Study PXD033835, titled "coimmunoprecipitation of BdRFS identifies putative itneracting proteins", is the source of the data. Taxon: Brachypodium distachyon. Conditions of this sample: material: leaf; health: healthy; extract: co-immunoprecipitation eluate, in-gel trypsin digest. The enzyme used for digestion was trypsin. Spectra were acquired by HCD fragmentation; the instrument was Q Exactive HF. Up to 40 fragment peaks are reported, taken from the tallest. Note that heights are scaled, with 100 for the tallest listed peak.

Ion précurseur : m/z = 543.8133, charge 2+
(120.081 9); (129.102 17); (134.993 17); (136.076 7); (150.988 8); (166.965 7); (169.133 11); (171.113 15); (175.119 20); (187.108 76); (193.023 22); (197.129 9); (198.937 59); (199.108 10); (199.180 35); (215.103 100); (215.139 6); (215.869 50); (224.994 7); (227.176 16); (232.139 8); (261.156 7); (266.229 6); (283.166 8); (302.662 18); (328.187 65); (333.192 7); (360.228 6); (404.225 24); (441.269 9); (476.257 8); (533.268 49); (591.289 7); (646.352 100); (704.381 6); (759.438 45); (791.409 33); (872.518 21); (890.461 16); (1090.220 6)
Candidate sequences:
  DVLILEATGR | very high
Monoisotopic mass: 1085.6081 Da
Share of listed intensity explained: 60%
Bonds covered: 8 of 9
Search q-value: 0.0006
Source protein: Amine oxidase domain-containing protein (BRADI_3g20677v3, A0A0Q3I6A4)
Protein positions: 54-63
Observed mass: 1085.612 Da
Order not fixed by the main ion series: D1-V2
Fragment assignments:
175.12: y1
187.11: a2
199.18: int(LI-CO)
215.10: b2
227.18: int(LI)
232.14: y2
328.19: b3
333.19: y3
404.23: y4
441.27: b4
533.27: y5
646.35: y6
759.44: y7
872.52: y8